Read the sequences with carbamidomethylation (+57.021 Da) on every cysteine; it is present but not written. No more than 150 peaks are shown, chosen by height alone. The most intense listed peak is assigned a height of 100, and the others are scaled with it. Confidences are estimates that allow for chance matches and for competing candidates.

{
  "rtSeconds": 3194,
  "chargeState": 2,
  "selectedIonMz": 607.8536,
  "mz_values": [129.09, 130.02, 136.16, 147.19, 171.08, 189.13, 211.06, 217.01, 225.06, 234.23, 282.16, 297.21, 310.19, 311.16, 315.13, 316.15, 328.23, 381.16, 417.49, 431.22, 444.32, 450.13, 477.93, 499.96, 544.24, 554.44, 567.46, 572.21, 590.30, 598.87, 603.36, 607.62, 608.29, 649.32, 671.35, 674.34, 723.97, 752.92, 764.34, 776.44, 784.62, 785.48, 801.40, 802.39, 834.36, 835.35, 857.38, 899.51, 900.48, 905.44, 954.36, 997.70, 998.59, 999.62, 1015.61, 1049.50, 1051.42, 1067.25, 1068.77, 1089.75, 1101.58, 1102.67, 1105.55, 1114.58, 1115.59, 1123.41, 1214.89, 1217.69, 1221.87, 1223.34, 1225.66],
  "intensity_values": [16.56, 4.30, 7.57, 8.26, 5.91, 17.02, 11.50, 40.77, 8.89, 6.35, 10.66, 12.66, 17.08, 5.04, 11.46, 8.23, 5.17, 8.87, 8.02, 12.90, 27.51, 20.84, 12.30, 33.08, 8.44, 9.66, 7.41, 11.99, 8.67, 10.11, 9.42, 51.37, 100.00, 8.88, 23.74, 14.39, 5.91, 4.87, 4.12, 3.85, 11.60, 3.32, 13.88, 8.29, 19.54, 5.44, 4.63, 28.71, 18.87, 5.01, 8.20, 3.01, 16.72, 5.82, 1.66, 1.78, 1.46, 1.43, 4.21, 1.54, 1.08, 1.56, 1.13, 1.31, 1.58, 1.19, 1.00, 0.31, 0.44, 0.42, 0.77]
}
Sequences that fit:
- SEVDLVKPLSK | 0.99
Modified residues: none
Precursor error: +0.7 ppm
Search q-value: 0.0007
From protein: Programmed cell death 6-interacting protein (pdcd6ip, A0A8M2B6D5)
Location: 13-23
Neutral mass: 1213.693 Da
Order taken from the database: S1-E2, P8-L9
Peak assignments: 147.19 is y1, 234.23 is y2, 444.32 is y4, 572.21 is y5, 671.35 is y6, 784.62 is y7, 899.51 is y8, 450.13 is y8^2+, 998.59 is y9, 499.96 is y9^2+, 217.01 is b2, 431.22 is b4, 544.24 is b5, 1068.77 is b10, 129.09 is y1-H2O, 1051.42 is b10-NH3, 189.13 is a2, 598.87 is parent-H2O^2+, 785.48 is y7 isotope, 900.48 is y8 isotope, 999.62 is y9 isotope

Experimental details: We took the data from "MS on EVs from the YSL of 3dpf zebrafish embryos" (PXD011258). The sample material stems from Danio rerio. Recorded for this sample: material: extracellular vesicles. Protein cleavage by trypsin. For these measurements the instrument was LTQ Orbitrap and fragmentation was done by HCD. Fragments were measured at unit resolution, so match them within 0.5 m/z.